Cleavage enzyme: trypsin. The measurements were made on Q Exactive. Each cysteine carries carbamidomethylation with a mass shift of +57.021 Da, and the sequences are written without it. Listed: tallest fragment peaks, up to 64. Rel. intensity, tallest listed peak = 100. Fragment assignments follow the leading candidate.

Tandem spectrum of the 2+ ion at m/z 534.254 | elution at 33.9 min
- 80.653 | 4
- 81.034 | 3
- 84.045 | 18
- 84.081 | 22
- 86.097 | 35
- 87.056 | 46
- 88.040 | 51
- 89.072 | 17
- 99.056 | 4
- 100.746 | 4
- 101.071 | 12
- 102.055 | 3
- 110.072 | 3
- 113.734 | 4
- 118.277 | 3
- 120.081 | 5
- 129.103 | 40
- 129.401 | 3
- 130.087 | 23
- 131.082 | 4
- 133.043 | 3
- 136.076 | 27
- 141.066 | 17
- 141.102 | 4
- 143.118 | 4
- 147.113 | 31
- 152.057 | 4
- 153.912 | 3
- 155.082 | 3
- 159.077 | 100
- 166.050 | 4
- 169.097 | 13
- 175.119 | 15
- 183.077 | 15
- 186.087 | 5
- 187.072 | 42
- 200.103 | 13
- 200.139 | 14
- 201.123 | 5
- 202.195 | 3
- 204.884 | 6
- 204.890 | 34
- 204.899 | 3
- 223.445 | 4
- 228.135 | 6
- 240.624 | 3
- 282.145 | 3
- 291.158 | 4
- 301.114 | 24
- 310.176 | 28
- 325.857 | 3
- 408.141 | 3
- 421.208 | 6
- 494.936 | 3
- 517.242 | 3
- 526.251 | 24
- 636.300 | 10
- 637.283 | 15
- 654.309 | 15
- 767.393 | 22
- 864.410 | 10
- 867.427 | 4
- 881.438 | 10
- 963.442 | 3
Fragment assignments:
- 84.045: imm. E-H2O
- 84.081: imm. K-NH3
- 86.097: imm. L/I
- 87.056: imm. N
- 88.040: a1
- 101.071: imm. Q
- 102.055: imm. E
- 129.103: y1-H2O
- 130.087: y1-NH3
- 136.076: imm. Y
- 147.113: y1
- 159.077: a2
- 186.087: internal AN
- 187.072: b2
- 200.139: internal NL-CO
- 228.135: internal NL
- 301.114: b3
- 310.176: y2
- 421.208: y3-H2O
- 526.251: y4
- 636.300: y5-H2O
- 637.283: y5-NH3
- 654.309: y5
- 767.393: y6
- 864.410: y7-NH3
- 881.438: y7
Sequences that fit:
#1 DANLQSEYK, very high, 99%
PTMs: none
Molecular formula: C45H70N12O18
Order taken from the database: D1-A2, S6-E7